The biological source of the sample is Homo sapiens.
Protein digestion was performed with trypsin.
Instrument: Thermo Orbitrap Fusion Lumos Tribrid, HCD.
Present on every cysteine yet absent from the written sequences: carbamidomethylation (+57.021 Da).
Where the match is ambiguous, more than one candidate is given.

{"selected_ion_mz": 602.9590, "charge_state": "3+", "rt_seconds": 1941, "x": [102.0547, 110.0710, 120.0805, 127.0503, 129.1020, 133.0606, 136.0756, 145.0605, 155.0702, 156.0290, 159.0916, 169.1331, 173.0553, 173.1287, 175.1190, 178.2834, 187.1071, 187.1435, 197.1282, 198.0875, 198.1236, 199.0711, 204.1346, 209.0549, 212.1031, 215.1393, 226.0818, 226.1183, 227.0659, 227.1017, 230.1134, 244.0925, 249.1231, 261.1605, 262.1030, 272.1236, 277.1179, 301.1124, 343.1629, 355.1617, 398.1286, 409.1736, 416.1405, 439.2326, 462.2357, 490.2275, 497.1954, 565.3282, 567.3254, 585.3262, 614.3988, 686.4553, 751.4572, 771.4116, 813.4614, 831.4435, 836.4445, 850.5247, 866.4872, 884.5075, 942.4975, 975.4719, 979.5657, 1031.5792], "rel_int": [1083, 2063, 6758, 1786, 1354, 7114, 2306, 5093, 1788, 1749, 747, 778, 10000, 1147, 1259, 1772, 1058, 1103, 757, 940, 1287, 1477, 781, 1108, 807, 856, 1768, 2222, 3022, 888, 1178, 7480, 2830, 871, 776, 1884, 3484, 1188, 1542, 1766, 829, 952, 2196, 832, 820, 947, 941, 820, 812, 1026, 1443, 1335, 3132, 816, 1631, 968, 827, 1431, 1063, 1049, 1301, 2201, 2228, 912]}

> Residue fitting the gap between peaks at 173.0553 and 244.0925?
For a gap of 71.0372, the match is alanine (A), with residue mass 71.0371.

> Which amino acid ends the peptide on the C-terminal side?
Residue: asparagine (N).

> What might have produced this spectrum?
DGAGDVAFVKHSTIFEN
Confidence: very strong

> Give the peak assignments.
- 173.0553: b2
- 244.0925: b3
- 133.0606: y1
- 120.0805: imm. F
- 145.0605: a2
- 277.1179: internal FE
- 249.1231: internal FE-28
- 416.1405: b5
- 110.0710: imm. H
- 272.1236: internal GDV
- 226.0818: b3-18
- 343.1629: internal AGDV
- 301.1124: b4
- 187.1435: internal TI-28
- 102.0547: imm. E
- 409.1736: y3
- 497.1954: b6-18
- 261.1605: internal IF
- 215.1393: internal TI
- 439.2326: internal HSTI
- 398.1286: b5-18
- 262.1030: y2
- 197.1282: internal TI-18